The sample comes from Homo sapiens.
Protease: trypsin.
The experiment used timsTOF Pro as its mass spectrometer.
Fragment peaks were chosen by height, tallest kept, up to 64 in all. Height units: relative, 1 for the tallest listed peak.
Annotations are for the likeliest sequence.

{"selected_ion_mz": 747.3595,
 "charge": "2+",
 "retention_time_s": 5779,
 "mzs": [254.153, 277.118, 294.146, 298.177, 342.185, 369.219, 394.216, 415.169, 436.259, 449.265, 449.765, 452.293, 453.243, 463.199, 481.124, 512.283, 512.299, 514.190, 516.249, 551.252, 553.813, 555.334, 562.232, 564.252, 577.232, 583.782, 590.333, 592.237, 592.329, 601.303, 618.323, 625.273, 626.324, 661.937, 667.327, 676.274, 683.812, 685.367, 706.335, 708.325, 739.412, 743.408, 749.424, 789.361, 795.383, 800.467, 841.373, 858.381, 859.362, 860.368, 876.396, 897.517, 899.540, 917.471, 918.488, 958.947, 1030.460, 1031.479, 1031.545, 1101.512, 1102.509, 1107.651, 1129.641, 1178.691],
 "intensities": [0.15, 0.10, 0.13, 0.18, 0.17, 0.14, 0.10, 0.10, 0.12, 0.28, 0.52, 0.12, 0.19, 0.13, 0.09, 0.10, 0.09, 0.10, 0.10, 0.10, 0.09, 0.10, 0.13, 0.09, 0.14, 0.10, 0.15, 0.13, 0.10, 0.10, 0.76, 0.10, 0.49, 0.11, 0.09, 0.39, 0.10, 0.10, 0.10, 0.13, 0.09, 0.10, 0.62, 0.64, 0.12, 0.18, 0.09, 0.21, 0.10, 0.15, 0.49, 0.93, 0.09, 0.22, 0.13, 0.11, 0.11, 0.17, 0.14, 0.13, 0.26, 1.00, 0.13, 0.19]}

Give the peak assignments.
- y2 +QF, 294.146
- y6, 618.323
- b4, 415.169
- b5 +F, 562.232
- b6 +N, 676.274
- b7 +I, 789.361
- b8 +S, 876.396
- b10 +PG, 1030.460
- b11 +A, 1101.512
- y2-NH3, 277.118
- y6-NH3, 601.303
- b8-H2O, 858.381
- b8-NH3, 859.362
- internal-ISP, 298.177
- internal-PGAVQ, 453.243

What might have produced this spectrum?
DPAMFNISPGAVQF
P(correct): 99%
Runners-up: -

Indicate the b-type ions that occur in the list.
b4, b5, b6, b7, b8, b10 and b11.